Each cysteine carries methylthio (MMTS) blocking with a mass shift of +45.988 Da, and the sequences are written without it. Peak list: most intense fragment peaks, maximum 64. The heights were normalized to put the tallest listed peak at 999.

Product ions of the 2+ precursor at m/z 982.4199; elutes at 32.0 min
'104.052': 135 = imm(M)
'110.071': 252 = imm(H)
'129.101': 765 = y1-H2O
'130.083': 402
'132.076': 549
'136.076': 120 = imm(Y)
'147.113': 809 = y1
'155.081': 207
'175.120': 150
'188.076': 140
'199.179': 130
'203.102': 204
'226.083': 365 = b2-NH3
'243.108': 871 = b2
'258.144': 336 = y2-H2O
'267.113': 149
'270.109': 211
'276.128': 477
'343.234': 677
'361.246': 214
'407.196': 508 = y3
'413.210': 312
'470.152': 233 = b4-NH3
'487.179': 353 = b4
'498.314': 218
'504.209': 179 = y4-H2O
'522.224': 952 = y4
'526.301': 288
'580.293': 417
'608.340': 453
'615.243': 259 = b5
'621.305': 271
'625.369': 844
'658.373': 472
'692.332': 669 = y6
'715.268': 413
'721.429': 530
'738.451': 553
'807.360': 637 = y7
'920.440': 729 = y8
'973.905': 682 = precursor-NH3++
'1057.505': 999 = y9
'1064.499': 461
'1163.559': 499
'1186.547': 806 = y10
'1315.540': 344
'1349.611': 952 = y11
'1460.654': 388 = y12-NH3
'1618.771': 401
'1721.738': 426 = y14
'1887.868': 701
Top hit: NQDEQYEHLDAVDMEK, 0.99
Modified residues: none
Calculated monoisotopic mass: 1962.8265 Da
Bonds covered: 11 of 15
Order not fixed by the main ion series: N1-Q2, D3-E4, A11-V12, M14-E15

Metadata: The sample comes from Acipenser baerii. Cleaved with trypsin. Acquisition was done on Orbitrap Exploris 480.